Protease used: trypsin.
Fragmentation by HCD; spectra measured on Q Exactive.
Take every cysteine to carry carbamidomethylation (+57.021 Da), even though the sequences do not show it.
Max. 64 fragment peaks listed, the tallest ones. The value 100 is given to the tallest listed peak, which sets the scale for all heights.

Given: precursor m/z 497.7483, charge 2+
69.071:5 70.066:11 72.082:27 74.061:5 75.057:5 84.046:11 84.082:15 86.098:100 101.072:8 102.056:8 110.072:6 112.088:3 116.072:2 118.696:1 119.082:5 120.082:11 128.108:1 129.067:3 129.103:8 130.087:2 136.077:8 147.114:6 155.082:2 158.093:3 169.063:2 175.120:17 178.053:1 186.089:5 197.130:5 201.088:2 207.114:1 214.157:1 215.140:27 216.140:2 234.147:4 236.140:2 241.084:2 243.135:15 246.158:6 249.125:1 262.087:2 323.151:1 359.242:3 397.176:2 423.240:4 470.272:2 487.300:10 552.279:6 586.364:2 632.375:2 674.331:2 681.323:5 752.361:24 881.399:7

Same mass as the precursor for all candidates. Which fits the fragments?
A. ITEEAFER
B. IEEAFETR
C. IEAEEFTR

The answer is C, IEAEEFTR.

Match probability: 99%
Interpreted peaks: 86.10 = imm L/I, 215.14 = a2, 752.36 = y6, 175.12 = y1, 243.14 = b2, 84.05 = imm E-18, 120.08 = imm F, 102.06 = imm E, 881.40 = y7, 552.28 = y4, 74.06 = imm T, 681.32 = y5, 423.24 = y3, 158.09 = y1-17, 112.09 = imm R-17, 201.09 = internal EA, 249.13 = internal FT